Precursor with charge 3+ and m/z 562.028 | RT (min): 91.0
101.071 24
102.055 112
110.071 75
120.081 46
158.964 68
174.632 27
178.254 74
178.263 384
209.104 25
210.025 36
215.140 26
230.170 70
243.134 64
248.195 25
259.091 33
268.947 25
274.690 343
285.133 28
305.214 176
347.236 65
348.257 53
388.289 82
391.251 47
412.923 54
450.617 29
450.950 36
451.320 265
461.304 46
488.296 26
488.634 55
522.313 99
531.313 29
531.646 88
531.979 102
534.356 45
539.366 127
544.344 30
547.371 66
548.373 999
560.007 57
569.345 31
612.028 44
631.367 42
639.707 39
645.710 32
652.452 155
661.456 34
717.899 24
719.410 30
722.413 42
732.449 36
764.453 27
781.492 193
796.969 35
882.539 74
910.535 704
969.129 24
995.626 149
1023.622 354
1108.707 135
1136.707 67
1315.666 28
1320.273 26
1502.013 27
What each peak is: 451.320 -> y1; 548.373 -> y2; 274.690 -> y2++; 661.456 -> y3; 539.366 -> b5; 652.452 -> b6; 781.492 -> b7; 391.251 -> b7++; 910.535 -> b8; 1023.622 -> b9; 1136.707 -> b10; 882.539 -> a8; 995.626 -> a9; 1108.707 -> a10; 215.140 -> int LE-CO; 243.134 -> int LE; 259.091 -> int EE; 102.055 -> imm(E); 305.214 -> cleaved tag
Sequences that fit:
* RGIVLLEELLPK(+304.21) (firm, 99%)
Mods: a TMTpro tag on K12 | Formula: C72[13C]7H139N17[15N]2O20 | Calculated mass: 1683.0619 Da | Bond coverage: 7 of 11 | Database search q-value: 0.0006 | Residues whose order the peaks leave open: R1-L5

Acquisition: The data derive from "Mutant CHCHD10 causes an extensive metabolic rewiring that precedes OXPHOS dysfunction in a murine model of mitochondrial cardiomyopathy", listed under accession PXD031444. The sample derives from Mus musculus. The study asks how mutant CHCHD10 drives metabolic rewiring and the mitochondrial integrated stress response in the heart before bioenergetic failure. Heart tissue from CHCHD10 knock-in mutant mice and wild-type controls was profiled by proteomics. Cleaved with trypsin. Instrument and fragmentation method: Orbitrap Fusion Lumos, HCD.